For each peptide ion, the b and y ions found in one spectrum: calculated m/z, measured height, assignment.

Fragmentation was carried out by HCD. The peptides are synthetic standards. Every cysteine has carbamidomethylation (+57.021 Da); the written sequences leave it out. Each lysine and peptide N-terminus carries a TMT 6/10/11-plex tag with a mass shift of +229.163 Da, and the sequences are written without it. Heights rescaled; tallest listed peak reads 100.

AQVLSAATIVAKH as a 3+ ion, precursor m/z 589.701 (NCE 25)
156.077 / 70.6% <y1>; 257.171 / 5.9% <y2++>; 292.690 / 23.5% <y3++>; 342.224 / 32.3% <y4++>; 398.766 / 14.7% <y5++>;
449.290 / 14.7% <y6++>; 484.808 / 5.9% <y7++>; 513.335 / 38.2% <y2>; 520.327 / 2.9% <y8++>; 563.843 / 2.9% <y9++>;
584.372 / 100.0% <y3>; 641.418 / 14.7% <b4>; 683.440 / 61.8% <y4>; 728.450 / 8.8% <b5>; 796.524 / 11.8% <y5>;
799.488 / 8.8% <b6>; 806.514 / 88.2% <b12++>; 870.525 / 11.8% <b7>; 897.572 / 8.8% <y6>; 971.572 / 17.7% <b8>;
1183.725 / 2.9% <b10>

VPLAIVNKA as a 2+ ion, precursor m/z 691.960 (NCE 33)
329.239 / 100.0% <b1>; 426.291 / 1.0% <b2>; 447.313 / 25.0% <y2>; 527.845 / 6.0% <y8++>; 539.375 / 3.0% <b3>;
561.356 / 8.0% <y3>; 610.413 / 7.0% <b4>; 647.437 / 4.0% <b8++>; 660.424 / 10.0% <y4>; 723.497 / 6.0% <b5>;
773.508 / 5.0% <y5>; 822.565 / 4.0% <b6>; 844.545 / 4.0% <y6>; 957.629 / 1.0% <y7>; 1054.682 / 48.0% <y8>

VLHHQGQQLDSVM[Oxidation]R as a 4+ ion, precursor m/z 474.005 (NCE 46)
175.119 / 25.0% <y1>; 282.171 / 3.0% <b5+++>; 290.194 / 3.0% <b3++>; 301.178 / 7.0% <b6+++>; 322.154 / 9.0% <y2>;
329.239 / 44.0% <b1>; 343.865 / 2.0% <b7+++>; 358.724 / 27.0% <b4++>; 421.223 / 4.0% <y3>; 422.753 / 27.0% <b5++>;
442.323 / 68.0% <b2>; 451.264 / 27.0% <b6++>; 508.255 / 8.0% <y4>; 515.293 / 13.0% <b7++>; 579.382 / 100.0% <b3>;
623.282 / 8.0% <y5>; 716.440 / 14.0% <b4>

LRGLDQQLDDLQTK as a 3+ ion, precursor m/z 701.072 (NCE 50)
250.181 / 12.0% <b2++>; 278.692 / 9.0% <b3++>; 335.234 / 4.0% <b4++>; 343.254 / 19.0% <b1>; 376.276 / 38.0% <y1>;
392.748 / 100.0% <b5++>; 456.777 / 10.0% <b6++>; 477.323 / 34.0% <y2>; 499.355 / 6.0% <b2>; 520.806 / 7.0% <b7++>;
556.377 / 7.0% <b3>; 605.382 / 10.0% <y3>; 634.862 / 4.0% <b9++>; 659.364 / 1.0% <y9++>; 669.461 / 8.0% <b4>;
692.375 / 3.0% <b10++>; 718.466 / 5.0% <y4>; 784.488 / 50.0% <b5>; 833.493 / 2.0% <y5>; 912.546 / 13.0% <b6>;
948.520 / 2.0% <y6>; 1040.605 / 5.0% <b7>; 1268.716 / 3.0% <b9>; 1383.743 / 3.0% <b10>

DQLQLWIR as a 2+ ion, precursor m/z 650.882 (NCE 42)
175.119 / 100.0% <y1>; 288.203 / 14.0% <y2>; 345.197 / 54.0% <b1>; 473.256 / 62.0% <b2>; 474.282 / 15.0% <y3>;
586.340 / 47.0% <b3>; 587.366 / 15.0% <y4>; 714.398 / 93.0% <b4>; 827.482 / 44.0% <b5>; 828.509 / 19.0% <y6>;
956.568 / 33.0% <y7>; 1013.562 / 6.0% <b6>; 1126.646 / 3.0% <b7>

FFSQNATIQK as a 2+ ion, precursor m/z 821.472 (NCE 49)
376.276 / 28.0% <y1>; 377.239 / 100.0% <b1>; 504.334 / 19.0% <y2>; 524.307 / 42.0% <b2>; 611.339 / 25.0% <b3>;
617.418 / 6.0% <y3>; 718.466 / 3.0% <y4>; 739.398 / 20.0% <b4>; 789.503 / 1.0% <y5>; 853.441 / 23.0% <b5>;
924.478 / 6.0% <b6>; 1025.525 / 2.0% <b7>

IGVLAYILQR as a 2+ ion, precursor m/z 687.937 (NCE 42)
175.119 / 100.0% <y1>; 303.178 / 19.0% <y2>; 343.254 / 40.0% <b1>; 400.276 / 43.0% <b2>; 416.262 / 15.0% <y3>;
499.344 / 47.0% <b3>; 529.346 / 8.0% <y4>; 612.428 / 41.0% <b4>; 683.465 / 80.0% <b5>; 692.409 / 8.0% <y5>;
763.446 / 11.0% <y6>; 846.529 / 52.0% <b6>; 876.530 / 14.0% <y7>; 959.613 / 16.0% <b7>; 975.599 / 4.0% <y8>;
1032.620 / 35.0% <y9>; 1072.697 / 4.0% <b8>; 1200.755 / 5.0% <b9>

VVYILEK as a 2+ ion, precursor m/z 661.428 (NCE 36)
329.239 / 100.0% <b1>; 376.276 / 50.0% <y1>; 428.307 / 71.0% <b2>; 505.318 / 37.0% <y2>; 591.370 / 67.0% <b3>;
618.402 / 62.0% <y3>; 704.454 / 46.0% <b4>; 731.486 / 35.0% <y4>; 817.539 / 23.0% <b5>; 894.550 / 52.0% <y5>;
946.581 / 18.0% <b6>; 993.618 / 54.0% <y6>

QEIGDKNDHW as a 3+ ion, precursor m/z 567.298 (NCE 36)
205.097 / 4.0% <y1>; 342.156 / 8.0% <y2>; 358.229 / 7.0% <b1>; 457.183 / 1.0% <y3>; 464.746 / 2.0% <y5++>;
487.271 / 23.0% <b2>; 565.335 / 9.0% <b6++>; 600.355 / 6.0% <b3>; 622.356 / 11.0% <b7++>; 657.377 / 3.0% <b4>;
679.869 / 100.0% <b8++>; 748.399 / 7.0% <b9++>; 772.404 / 18.0% <b5>; 1100.532 / 2.0% <y7>

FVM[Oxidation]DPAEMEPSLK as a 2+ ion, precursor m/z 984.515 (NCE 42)
376.276 / 62.0% <y1>; 377.239 / 100.0% <b1>; 476.307 / 45.0% <b2>; 489.360 / 21.0% <y2>; 576.392 / 12.0% <y3>;
623.342 / 2.0% <b3>; 673.445 / 88.0% <y4>; 738.369 / 9.0% <b4>; 802.487 / 8.0% <y5>; 933.528 / 6.0% <y6>;
1035.502 / 1.0% <b7>; 1062.570 / 3.0% <y7>; 1133.607 / 1.0% <y8>; 1230.660 / 10.0% <y9>

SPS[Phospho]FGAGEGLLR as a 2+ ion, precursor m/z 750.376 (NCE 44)
175.119 / 100.0% <y1>; 288.203 / 13.0% <y2>; 317.202 / 71.0% <b1>; 401.287 / 4.0% <y3>; 458.309 / 40.0% <y4>;
644.373 / 8.0% <y6>; 715.410 / 9.0% <y7>; 772.431 / 15.0% <y8>; 919.500 / 10.0% <y9>

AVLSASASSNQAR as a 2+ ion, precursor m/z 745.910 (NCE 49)
175.119 / 49.0% <y1>; 246.156 / 9.0% <y2>; 301.207 / 100.0% <b1>; 374.215 / 5.0% <y3>; 400.276 / 52.0% <b2>;
513.360 / 29.0% <b3>; 575.290 / 2.0% <y5>; 600.392 / 25.0% <b4>; 662.322 / 2.0% <y6>; 671.429 / 14.0% <b5>;
733.359 / 2.0% <y7>; 758.461 / 11.0% <b6>; 820.391 / 3.0% <y8>; 829.498 / 2.0% <b7>; 891.428 / 3.0% <y9>;
916.530 / 1.0% <b8>; 978.460 / 3.0% <y10>; 1091.544 / 2.0% <y11>

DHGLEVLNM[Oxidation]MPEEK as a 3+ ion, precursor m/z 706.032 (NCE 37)
241.632 / 2.0% <b2++>; 270.142 / 9.0% <b3++>; 326.684 / 12.0% <b4++>; 345.197 / 7.0% <b1>; 366.210 / 15.0% <y4++>;
376.276 / 23.0% <y1>; 391.206 / 86.0% <b5++>; 431.731 / 6.0% <y5++>; 440.740 / 54.0% <b6++>; 482.256 / 9.0% <b2>;
497.282 / 13.0% <b7++>; 505.318 / 26.0% <y2>; 539.278 / 14.0% <b3>; 554.303 / 20.0% <b8++>; 618.812 / 5.0% <y8++>;
627.821 / 9.0% <b9++>; 634.361 / 20.0% <y3>; 652.362 / 14.0% <b4>; 731.414 / 100.0% <y4>; 781.404 / 36.0% <b5>;
862.454 / 15.0% <y5>; 880.473 / 21.0% <b6>; 993.557 / 9.0% <b7>; 1009.490 / 1.0% <y6>; 1107.600 / 7.0% <b8>;
1123.532 / 1.0% <y7>; 1254.635 / 2.0% <b9>